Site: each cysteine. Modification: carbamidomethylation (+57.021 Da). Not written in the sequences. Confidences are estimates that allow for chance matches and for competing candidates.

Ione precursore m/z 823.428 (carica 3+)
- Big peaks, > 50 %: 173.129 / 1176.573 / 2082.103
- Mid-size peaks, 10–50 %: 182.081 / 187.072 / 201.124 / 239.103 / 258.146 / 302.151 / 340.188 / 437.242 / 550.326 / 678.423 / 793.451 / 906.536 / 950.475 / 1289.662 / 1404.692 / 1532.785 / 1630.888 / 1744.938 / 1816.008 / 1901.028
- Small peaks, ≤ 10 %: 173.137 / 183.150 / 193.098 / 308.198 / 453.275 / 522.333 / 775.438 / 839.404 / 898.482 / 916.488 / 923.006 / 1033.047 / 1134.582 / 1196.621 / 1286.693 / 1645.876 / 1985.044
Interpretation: SLGEPPLELKDLPEARVGDNVGY
Confidence: secure, 99%
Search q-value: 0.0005; Protein: Probable actin-related protein 2/3 complex subunit 2 (arx-4, Q8WTM6); Neutral mass: 2467.262 Da; Order taken from the database: S1-L2, P6-E8, P13-E14, A15-V17, G18-V21
Peak labels:
ion	m/z
a2	173.13
y1	182.08
int GE	187.07
b2	201.12
y2	239.10
b3	258.15
int PPL	308.20
int PLE	340.19
int EPPL	437.24
int PLEL	453.28
int PPLEL	550.33
int PPLELK	678.42
b17^2	923.01
y9	950.48
y19-NH3^2	1033.05
y21^2	1134.58
y11	1176.57
y12	1289.66
y13	1404.69
y14	1532.79
y15	1645.88
y18	1985.04
y19	2082.10

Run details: The sample analysed here came from Caenorhabditis elegans. Conditions of this sample: strain: syp-4::ha(ie29); gfp::cosa-1(meIs8); genotype: HA-tagged SYP-4, GFP-tagged COSA-1; material: meiotic nuclei from germline; time: young adult (48 hours after L1); medium: peptone-enriched nematode growth medium with E. coli OP50; treatment: bait: anti-HA antibody (SYP-4::HA); extract: anti-HA immunoprecipitation, in-gel digestion. Proteolysis: chymotrypsin.